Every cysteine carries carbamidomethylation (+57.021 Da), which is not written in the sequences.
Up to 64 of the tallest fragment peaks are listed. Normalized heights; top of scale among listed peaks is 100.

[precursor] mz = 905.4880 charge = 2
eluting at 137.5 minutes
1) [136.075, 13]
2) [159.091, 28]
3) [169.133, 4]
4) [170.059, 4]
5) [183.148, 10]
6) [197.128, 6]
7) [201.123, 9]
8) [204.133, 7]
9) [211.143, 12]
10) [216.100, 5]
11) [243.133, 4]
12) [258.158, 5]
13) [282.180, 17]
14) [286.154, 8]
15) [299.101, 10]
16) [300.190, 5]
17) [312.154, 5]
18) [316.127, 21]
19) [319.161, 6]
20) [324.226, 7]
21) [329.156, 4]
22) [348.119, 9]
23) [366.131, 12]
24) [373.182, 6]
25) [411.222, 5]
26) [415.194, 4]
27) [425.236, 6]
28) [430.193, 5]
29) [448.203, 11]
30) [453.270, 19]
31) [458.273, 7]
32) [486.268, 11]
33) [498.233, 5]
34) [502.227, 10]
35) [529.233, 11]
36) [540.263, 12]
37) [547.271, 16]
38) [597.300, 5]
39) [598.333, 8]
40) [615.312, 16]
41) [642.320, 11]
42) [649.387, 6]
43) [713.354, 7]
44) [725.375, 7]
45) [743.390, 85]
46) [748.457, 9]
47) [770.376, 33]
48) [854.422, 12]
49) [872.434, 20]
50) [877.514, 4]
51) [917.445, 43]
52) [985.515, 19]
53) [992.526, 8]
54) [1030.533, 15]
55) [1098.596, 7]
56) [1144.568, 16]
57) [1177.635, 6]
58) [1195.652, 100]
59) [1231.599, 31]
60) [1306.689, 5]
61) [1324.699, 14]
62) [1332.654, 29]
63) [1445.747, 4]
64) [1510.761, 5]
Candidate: LSVWEPLLEPVVEDGK
Match probability: 99%
Other candidates: none
Calculated monoisotopic mass: 1808.9560 Da
Mass error: +3.0 ppm
Share of listed intensity explained: 66%
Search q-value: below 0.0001
Taxon: Mytilus edulis
Neutral mass: 1808.961 Da
Order not fixed by the main ion series: L1-S2, P10-V11, G15-K16
Matched peaks: [(159.091, "immonium W"), (169.133, "internal PV-28"), (183.148, "internal PL-28"), (197.128, "internal PV"), (201.123, "b2"), (204.133, "y2"), (211.143, "internal PL"), (243.133, "internal LE"), (258.158, "internal VW-28"), (282.180, "b3-18"), (286.154, "internal VW"), (300.190, "b3"), (316.127, "internal WE"), (319.161, "y3"), (324.226, "internal PLL"), (373.182, "internal SVW"), (415.194, "internal VWE"), (425.236, "internal EPVV"), (430.193, "y4-18"), (448.203, "y4"), (453.270, "internal EPLL"), (458.273, "a4"), (486.268, "b4"), (502.227, "internal SVWE"), (540.263, "internal PVVED"), (547.271, "y5"), (597.300, "b5-18"), (598.333, "y11(2+)"), (615.312, "b5"), (649.387, "internal PLLEPV"), (725.375, "y7-18"), (743.390, "y7"), (854.422, "y8-18"), (872.434, "y8"), (985.515, "y9"), (1098.596, "y10"), (1177.635, "y11-18"), (1195.652, "y11"), (1306.689, "y12-18"), (1324.699, "y12"), (1510.761, "y13")]

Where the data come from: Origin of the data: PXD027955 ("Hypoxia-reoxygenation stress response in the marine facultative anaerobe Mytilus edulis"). The sample was obtained from Mytilus edulis. Conditions of this sample: material: digestive gland mitochondria; extract: phosphoprotein enrichment; treatment: normoxic control. Digestion protease: trypsin. Recorded on Q Exactive.